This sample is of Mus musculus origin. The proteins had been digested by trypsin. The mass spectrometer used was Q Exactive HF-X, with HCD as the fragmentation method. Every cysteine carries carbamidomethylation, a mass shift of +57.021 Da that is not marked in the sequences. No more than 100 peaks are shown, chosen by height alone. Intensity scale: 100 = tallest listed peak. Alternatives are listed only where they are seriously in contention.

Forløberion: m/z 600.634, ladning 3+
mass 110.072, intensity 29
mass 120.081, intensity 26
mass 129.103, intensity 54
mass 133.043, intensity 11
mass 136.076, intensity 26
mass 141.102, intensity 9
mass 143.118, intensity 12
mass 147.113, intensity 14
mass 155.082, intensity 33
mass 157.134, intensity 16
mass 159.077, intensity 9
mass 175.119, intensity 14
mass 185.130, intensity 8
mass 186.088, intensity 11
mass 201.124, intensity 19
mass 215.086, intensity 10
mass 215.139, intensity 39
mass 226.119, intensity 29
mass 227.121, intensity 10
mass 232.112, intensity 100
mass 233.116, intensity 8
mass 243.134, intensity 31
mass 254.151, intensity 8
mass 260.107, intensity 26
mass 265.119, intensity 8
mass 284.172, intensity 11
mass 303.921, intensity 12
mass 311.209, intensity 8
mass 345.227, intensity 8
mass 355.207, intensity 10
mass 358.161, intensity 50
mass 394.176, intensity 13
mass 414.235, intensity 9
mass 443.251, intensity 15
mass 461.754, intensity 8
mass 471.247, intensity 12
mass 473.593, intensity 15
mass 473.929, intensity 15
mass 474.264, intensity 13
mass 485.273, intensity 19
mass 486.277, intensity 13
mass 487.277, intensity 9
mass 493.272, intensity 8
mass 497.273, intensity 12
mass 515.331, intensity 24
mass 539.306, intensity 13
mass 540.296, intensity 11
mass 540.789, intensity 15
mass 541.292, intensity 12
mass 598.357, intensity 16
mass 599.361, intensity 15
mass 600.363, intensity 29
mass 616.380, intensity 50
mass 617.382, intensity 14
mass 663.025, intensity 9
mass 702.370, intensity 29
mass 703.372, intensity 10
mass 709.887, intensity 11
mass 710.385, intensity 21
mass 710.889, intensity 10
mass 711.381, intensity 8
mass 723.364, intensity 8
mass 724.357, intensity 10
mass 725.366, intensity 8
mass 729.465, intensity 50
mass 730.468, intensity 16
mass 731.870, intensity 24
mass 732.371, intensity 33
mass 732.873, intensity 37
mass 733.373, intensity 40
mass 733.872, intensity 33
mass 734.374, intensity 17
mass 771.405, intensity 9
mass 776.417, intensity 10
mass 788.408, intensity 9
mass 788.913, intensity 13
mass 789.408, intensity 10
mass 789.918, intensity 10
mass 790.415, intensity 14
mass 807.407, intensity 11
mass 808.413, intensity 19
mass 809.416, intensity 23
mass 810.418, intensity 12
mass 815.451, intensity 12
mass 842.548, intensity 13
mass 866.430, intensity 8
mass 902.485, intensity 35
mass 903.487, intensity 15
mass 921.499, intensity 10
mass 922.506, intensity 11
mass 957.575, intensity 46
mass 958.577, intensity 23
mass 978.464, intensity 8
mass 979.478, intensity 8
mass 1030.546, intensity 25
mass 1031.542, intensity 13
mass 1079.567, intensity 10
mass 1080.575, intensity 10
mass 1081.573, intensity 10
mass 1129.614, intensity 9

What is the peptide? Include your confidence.
1. CVFTYVQSLYNHLR (confidence 99%)

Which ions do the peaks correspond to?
[(110.072, "imm(H)"), (120.081, "imm(F)"), (133.043, "a1"), (136.076, "imm(Y)"), (175.119, "y1"), (232.112, "a2"), (233.116, "a2 13C"), (260.107, "b2"), (539.306, "y4"), (702.370, "y5"), (703.372, "y5 13C"), (815.451, "y6"), (902.485, "y7"), (903.487, "y7 13C"), (1030.546, "y8"), (1031.542, "y8 13C"), (1129.614, "y9")]
Probable second peptide in the scan: KVADALANAAGHLDDLPGALSALSDLHAHK, 5+, precursor 599.12. Ions: y1 147.113, y2 284.172, y3 355.207, b4 414.235, b5 485.273, b6 598.357